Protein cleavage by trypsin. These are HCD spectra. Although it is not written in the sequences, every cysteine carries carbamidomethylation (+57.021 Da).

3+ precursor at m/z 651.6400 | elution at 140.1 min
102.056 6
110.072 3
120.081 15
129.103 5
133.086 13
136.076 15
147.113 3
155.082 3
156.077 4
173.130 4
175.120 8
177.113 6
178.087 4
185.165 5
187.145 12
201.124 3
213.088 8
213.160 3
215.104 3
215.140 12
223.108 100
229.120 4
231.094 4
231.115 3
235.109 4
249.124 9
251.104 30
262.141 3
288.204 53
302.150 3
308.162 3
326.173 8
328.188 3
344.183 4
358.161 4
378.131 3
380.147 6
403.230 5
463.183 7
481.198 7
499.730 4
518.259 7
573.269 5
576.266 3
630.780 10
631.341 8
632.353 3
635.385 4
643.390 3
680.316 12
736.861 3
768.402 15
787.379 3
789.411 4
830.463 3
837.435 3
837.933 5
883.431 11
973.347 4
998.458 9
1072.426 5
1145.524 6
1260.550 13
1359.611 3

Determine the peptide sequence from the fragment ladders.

With m/z 651.6400 and charge 3+, the precursor has a neutral mass of 1951.898 Da.

With water plus a proton (19.018) as the starting point, the y ladder from the C-terminus reads:
y1 175.120: +156.102 = R
y2 288.204: +113.084 = L/I
y3 403.230: +115.026 = D
y4 518.259: +115.029 = D
y5 631.341: +113.082 = L/I
y6 768.402: +137.061 = H
y7 883.431: +115.029 = a gap consistent with D
y8 998.458: +115.027 = D
y9 1145.524: +147.066 = F
y10 1260.550: +115.026 = D
y11 1359.611: +99.061 = V
From the last y ion up to MH+: 593.29 = a gap, left open

The b ladder begins at 1.007 (a proton) and is read from the N-terminus:
b2 251.104: +250.097 = perhaps S + Y (order unknown)
b3 380.147: +129.043 = E
b4 481.198: +101.051 = T

The complement of y 1359.611 lies 113.10 from b 481.198: L/I

These steps get as far as (250.097 Da)ETLVDFD(115.029 Da)HLDDLR, leaving the gaps open. Read L as L or I.

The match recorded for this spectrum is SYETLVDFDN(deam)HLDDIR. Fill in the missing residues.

250.097 Da is SY, whose residues add up to 250.095.
115.029 Da is N(deam), whose residues add up to 115.027.
Calculated mass 1951.880 Da; observed 1951.898 Da.

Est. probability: 0.90
Fragment assignments:
  102.06 E immonium
  110.07 H immonium
  120.08 F immonium
  136.08 Y immonium
  175.12 y1
  185.17 int. LV-CO
  187.15 int. TL-CO
  201.12 int. LD-CO
  213.16 int. LV
  215.10 int. VD
  215.14 int. TL
  223.11 a2
  229.12 int. LD
  251.10 b2
  288.20 y2
  326.17 int. ETL-H2O
  328.19 int. LVD
  344.18 int. ETL
  378.13 int. DFD
  380.15 b3
  403.23 y3
  463.18 b4-H2O
  481.20 b4
  499.73 y8++
  518.26 y4
  573.27 y9++
  576.27 b5-H2O
  630.78 y10++
  631.34 y5
  680.32 y11++
  736.86 y12++
  768.40 y6
  787.38 y13++
  883.43 y7
  998.46 y8
  1145.52 y9
  1260.55 y10
  1359.61 y11